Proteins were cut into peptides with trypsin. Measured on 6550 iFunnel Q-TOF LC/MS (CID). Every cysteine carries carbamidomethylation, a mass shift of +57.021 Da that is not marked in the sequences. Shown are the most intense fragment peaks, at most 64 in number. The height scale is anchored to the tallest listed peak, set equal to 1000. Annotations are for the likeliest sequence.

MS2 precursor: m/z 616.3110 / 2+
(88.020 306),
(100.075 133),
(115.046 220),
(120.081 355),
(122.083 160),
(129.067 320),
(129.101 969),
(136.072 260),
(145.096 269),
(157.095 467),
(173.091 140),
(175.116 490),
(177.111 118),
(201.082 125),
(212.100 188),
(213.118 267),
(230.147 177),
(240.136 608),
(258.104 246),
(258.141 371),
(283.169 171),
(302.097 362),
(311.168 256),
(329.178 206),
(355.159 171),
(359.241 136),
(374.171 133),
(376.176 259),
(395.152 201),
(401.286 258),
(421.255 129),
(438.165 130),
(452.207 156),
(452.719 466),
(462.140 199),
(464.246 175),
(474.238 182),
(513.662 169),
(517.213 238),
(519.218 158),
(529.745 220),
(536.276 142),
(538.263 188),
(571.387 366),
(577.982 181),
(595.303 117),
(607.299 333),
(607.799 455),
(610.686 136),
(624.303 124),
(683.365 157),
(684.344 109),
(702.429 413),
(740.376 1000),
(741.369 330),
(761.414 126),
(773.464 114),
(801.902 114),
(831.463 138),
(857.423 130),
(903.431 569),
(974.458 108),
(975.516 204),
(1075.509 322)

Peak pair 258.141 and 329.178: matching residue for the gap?
The step is 71.037; alanine (A) has residue mass 71.037 and matches it.

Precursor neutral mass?
Take the m/z, subtract 1.00728, multiply what remains by 2, and you get 1230.607 Da.

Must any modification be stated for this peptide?
Modifications to report: none.

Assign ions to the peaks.
175.116: y1 +R, 421.255: y3 +FV, 536.276: y4 +D, 683.365: y5 +F, 740.376: y6 +G, 903.431: y7 +Y, 974.458: y8 +A, 1075.509: y9 +T, 538.263: y9++, 157.095: b2 +GV, 258.141: b3 +T, 329.178: b4 +A, 529.745: y9-NH3++, 240.136: b3-H2O, 311.168: b4-H2O, 474.238: b5-H2O, 129.101: a2, 230.147: a3, 607.299: prec-H2O++, 607.799: prec-NH3++, 145.096: int. TA-CO, 173.091: int. TA, 120.081: F immonium, 136.072: Y immonium

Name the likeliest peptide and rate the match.
GVTAYGFDFVR, probability 0.99

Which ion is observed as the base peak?
The m/z 740.376 peak is y6, meaning the last 6 residues (GFDFVR), charge 1+.

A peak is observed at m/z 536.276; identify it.
What appears at m/z 536.276 is y4, namely the last 4 residues (DFVR), charge 1+.

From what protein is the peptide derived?
5-methyltetrahydropteroyltriglutamate--homocysteine S-methyltransferase (L484_003436, W9RLB1, Morus notabilis), residues 202 to 212.